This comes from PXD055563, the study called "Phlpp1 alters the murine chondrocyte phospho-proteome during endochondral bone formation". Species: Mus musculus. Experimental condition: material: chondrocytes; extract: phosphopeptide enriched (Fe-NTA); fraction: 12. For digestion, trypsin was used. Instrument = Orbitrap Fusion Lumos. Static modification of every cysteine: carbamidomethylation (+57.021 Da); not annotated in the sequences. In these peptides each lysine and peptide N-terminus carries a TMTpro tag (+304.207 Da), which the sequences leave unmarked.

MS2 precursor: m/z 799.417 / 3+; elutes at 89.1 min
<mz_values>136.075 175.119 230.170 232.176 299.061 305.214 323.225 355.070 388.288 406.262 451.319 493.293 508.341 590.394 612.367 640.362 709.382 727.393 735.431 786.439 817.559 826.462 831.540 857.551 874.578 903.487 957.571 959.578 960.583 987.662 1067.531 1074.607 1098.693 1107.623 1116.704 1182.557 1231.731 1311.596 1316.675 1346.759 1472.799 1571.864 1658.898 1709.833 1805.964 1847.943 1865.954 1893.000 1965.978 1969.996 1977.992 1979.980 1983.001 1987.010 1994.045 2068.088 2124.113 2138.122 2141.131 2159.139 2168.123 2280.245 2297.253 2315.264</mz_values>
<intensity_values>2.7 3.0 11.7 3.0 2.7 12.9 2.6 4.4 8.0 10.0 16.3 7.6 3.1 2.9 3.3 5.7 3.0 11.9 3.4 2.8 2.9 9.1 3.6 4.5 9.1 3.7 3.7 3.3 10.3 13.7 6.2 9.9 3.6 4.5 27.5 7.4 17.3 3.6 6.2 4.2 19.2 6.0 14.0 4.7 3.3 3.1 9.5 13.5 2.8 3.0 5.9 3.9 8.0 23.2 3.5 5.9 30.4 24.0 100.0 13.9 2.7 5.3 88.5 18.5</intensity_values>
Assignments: y7 1116.704, y11-H3PO4 1472.799, y8 1231.731, y1 451.319, y13-H3PO4 1658.898, y6 987.662, y15-H3PO4 1893.000, intact tag 305.214, b4 727.393, b1 406.262, y5 874.578, b5 826.462, b2 493.293, b9-H3PO4 1182.557, b8-H3PO4 1067.531, y12-H3PO4 1571.864, b3 640.362, y5-NH3 857.551, y9 1346.759, y14-H3PO4 2+ 903.487, y7-H2O 1098.693, b10-H3PO4 1311.596, a3 612.367, y14-H3PO4 1805.964, b15-H3PO4 1847.943, b4-H2O 709.382, y4 817.559, y2-NH3 590.394, y12-H3PO4 2+ 786.439
Proposed peptides:
- TSFSVGS[Phospho]DDELGPIRK (prob. 99%)
Mods: phosphorylation on S7
Molecular formula: C89[13C]14H169N22[15N]4O36P
Matched intensity: 36%
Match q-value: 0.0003
Precursor neutral mass: 2395.229 Da
Order not shown by the fragments: G6-S7, P13-R15